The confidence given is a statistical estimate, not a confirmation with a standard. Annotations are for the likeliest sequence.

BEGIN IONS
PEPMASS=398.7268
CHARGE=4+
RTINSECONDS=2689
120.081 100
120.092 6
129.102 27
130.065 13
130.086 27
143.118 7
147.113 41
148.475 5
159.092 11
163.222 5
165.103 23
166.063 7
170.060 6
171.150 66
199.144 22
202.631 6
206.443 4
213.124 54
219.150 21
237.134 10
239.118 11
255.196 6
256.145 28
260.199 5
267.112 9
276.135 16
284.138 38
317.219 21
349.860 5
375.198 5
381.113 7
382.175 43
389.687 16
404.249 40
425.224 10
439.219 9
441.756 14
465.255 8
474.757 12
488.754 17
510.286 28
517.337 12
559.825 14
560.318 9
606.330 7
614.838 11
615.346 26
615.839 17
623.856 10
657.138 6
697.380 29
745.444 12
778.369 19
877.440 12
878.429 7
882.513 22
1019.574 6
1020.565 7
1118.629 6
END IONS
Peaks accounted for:
120.08  imm. F
171.15  a2
147.11  y1
404.25  y4
697.38  y12^2
510.29  y9^2
129.10  y1-H2O
130.09  y1-NH3
615.35  y11-NH3^2
882.51  y8
199.14  b2
317.22  y3
488.75  b8^2
276.14  int. FQ
441.76  y8^2
559.83  y10^2
517.34  y5
745.44  y7
614.84  y11-H2O^2
623.86  y11^2
237.13  int. VH
465.26  y12^3
202.63  y4^2
1019.57  y9
1118.63  y10
260.20  y2
Putative IDs:
  VVFQVHHEVLSGLK, probability 99%
Elemental formula: C74H118N20O19
Precursor mass error: -6.3 ppm
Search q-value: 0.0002
Species: Aspergillus oryzae
Observed mass: 1590.878 Da
Residues the ladder does not order: none

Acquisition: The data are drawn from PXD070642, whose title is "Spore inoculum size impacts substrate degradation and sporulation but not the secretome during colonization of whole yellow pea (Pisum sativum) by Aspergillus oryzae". The study covers Lathyrus oleraceus and Aspergillus oryzae RIB40. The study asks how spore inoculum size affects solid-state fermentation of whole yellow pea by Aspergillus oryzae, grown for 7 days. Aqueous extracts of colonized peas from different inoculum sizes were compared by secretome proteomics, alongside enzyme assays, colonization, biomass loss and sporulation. Recorded for this sample: material: aqueous extract of colonized pea; time: 7 days; medium: whole yellow pea (solid-state fermentation). Proteolytic enzyme: trypsin. What were the spectra measured on? Orbitrap Exploris 480.